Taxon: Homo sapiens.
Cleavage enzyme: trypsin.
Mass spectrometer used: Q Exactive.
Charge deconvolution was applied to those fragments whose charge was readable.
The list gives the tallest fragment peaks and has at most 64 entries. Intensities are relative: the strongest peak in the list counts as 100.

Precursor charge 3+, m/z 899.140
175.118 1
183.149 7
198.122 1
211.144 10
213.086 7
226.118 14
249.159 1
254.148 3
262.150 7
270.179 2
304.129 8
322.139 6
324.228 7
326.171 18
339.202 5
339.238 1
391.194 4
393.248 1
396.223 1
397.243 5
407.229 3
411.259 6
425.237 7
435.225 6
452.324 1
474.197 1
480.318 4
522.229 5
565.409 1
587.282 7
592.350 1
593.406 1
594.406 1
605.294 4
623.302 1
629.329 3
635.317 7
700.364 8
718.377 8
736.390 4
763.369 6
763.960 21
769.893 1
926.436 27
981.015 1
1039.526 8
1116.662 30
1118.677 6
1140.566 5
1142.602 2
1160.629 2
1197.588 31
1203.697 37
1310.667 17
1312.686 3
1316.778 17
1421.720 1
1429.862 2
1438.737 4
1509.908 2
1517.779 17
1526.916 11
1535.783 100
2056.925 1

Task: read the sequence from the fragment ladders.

The uncharged mass of the precursor at m/z 899.140 (3+) is 2694.398 Da.

For the y series, read from the C-terminus and start from water plus a proton (19.018):
y1 175.118: +156.100 = R
y2 262.150: +87.032 = S
y3 391.194: +129.044 = E
y4 522.229: +131.035 = M
y5 635.317: +113.088 = L/I
y6 763.369: +128.052 = Q
y7 926.436: +163.067 = Y
y8 1039.526: +113.090 = L/I
y9 1140.566: +101.040 = T
y10 1197.588: +57.022 = G
y11 1310.667: +113.079 = L/I
y12 1438.737: +128.070 = Q
y13 1535.783: +97.046 = P
Gap from the last y ion to MH+: 1159.62 = an unread stretch

b series, N-terminal residue first, counted from a proton (1.007):
b 322.139: +321.132 = an unread stretch
b 435.225: +113.086 = L/I
b 623.302: +188.077 = a gap (could be G + M, or S + T, in either order)
b 736.390: +113.088 = L/I
b 1160.629: +424.239 = an unread stretch

Together the steps give <gap 321.132>L<gap 188.077>L<gap 424.239>PQLGTLYQLMESR, with each open stretch written as its mass. Leu and Ile weigh the same, so both are written L.

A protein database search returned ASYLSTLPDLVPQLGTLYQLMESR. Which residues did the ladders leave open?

ASY weighs 321.132, for the gap of 321.132.
ST weighs 188.080, for the gap of 188.077.
PDLV weighs 424.232, for the gap of 424.239.
Calculated mass 2694.394 Da; observed 2694.398 Da.

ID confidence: 99%
Interpreted peaks:
175.118 → y1
262.150 → y2
391.194 → y3
522.229 → y4
635.317 → y5
763.369 → y6
926.436 → y7
1039.526 → y8
1140.566 → y9
1197.588 → y10
1310.667 → y11
1438.737 → y12
1535.783 → y13
1312.686 → y23^2+
322.139 → b3
435.225 → b4
623.302 → b6
736.390 → b7
1160.629 → b11
1421.720 → y12-NH3
1517.779 → y13-H2O
304.129 → b3-H2O
605.294 → b6-H2O
718.377 → b7-H2O
1142.602 → b11-H2O
407.229 → a4
183.149 → LP-CO internal
198.122 → PQ-CO internal
211.144 → LP internal
213.086 → PD internal
226.118 → PQ internal
326.171 → LPD internal
339.202 → PQL internal
396.223 → PQLG internal
425.237 → PDLV internal